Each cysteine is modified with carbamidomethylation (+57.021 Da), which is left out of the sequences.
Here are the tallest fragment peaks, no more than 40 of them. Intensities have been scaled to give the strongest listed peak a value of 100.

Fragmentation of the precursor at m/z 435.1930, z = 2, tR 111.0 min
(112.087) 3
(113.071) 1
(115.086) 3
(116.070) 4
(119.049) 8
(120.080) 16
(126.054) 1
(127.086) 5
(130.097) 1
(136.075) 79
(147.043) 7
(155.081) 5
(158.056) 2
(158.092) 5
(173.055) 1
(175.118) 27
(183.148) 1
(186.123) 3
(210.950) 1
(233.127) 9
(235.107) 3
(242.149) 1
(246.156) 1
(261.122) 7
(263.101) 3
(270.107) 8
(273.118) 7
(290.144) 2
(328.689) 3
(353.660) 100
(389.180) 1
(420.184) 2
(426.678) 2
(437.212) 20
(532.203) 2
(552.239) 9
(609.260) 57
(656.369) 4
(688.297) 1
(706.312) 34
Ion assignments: y1 +R (175.118) | y2 +D (290.144) | y3 +F (437.212) | y4 +D (552.239) | y5 +G (609.260) | y6 +P (706.312) | y6 2+ (353.660) | b2 +YP (261.122) | y1-NH3 (158.092) | y2-NH3 (273.118) | y3-NH3 (420.184) | y6-H2O (688.297) | a2 (233.127) | precursor-NH3 2+ (426.678) | PG-CO internal (127.086) | PG internal (155.081) | GD internal (173.055) | DF-CO internal (235.107) | DF internal (263.101) | PGD internal (270.107) | PGDFD internal (532.203) | imm. R-NH3 (112.087) | imm. F (120.080) | imm. Y (136.075)
Peptide matches:
* YPGDFDR - secure, 99%
Modifications: none
Calculated monoisotopic mass: 868.3715 Da
Precursor error: -0.1 ppm
Explained intensity: 91%
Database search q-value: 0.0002
Source protein: Alpha-1,4 glucan phosphorylase (bma-pygl-1, A0A0K0JKZ9)
Residues: 419-425
Measured neutral mass: 868.371 Da

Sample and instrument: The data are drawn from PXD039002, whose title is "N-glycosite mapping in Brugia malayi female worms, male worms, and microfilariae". Sample source (organism): Brugia malayi. The sample: material: whole worms; time: adult male; treatment: PNGase F deglycosylation in 18O water; extract: total tryptic peptides (no enrichment). Digestion enzyme: trypsin. Instrument used: Q Exactive.